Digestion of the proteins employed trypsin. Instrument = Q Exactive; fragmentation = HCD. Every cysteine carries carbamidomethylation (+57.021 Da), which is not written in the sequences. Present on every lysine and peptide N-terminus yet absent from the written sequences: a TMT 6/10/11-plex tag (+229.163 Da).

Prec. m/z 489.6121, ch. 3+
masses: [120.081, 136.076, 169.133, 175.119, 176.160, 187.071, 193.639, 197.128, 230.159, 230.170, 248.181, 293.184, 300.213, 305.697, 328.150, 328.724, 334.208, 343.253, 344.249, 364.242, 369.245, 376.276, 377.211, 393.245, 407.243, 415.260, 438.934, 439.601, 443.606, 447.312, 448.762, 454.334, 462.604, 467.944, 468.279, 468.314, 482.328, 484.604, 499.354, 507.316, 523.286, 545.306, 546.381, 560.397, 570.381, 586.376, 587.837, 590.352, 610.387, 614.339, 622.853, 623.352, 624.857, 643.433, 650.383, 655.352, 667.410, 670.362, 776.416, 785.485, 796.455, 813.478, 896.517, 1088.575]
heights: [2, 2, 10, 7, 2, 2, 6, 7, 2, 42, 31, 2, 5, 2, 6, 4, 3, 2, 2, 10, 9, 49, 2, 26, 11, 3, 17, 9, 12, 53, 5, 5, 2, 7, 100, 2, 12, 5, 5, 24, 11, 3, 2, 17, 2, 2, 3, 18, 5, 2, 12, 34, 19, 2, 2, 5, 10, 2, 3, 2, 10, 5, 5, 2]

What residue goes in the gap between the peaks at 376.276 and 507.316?
The match is methionine (M): gap 131.040, residue mass 131.040.

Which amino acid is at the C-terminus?
Lysine, i.e. K.

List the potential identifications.
1. RLQGEM(ox)MK (prob. 98%)

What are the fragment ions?
parent-CH4SO(3+) = 468.279; y(1) = 376.276; cleaved tag = 230.170; y(2) = 507.316; y(3)-CH4SO = 590.352; b(2)-NH3 = 482.328; b(5)(2+) = 407.243; b(4)-NH3 = 667.410; b(5)-NH3 = 796.455; b(1)(2+) = 193.639; b(3)-NH3 = 610.387; b(5) = 813.478; b(2) = 499.354; b(6)-CH4SO = 896.517; b(4)-NH3(2+) = 334.208; y(5)-CH4SO = 776.416; a(5) = 785.485; b(3)-NH3(2+) = 305.697

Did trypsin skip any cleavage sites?
1 found, after R1.

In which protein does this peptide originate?
Vesicle-associated membrane protein-associated protein A (VAPA, Q9P0L0), residues 181 to 188.

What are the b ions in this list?
b1, b2 and b5.